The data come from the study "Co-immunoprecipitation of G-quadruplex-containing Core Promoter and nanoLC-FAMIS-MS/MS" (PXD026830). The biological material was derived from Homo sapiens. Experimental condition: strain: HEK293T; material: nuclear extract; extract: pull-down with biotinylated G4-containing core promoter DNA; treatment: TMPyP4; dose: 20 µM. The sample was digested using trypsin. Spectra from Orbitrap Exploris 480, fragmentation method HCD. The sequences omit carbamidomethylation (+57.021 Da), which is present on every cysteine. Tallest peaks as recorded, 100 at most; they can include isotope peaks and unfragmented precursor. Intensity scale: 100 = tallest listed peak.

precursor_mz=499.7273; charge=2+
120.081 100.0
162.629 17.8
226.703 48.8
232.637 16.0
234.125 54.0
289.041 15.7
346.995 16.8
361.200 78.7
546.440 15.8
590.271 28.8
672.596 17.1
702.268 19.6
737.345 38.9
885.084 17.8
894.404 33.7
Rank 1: NFFNDWR
Confidence: secure
Mods: none
Taxon: Homo sapiens
Marked peaks: 120.081 [Imm-F]; 234.125 [a2]; 361.200 [y2]; 590.271 [y4]; 737.345 [y5]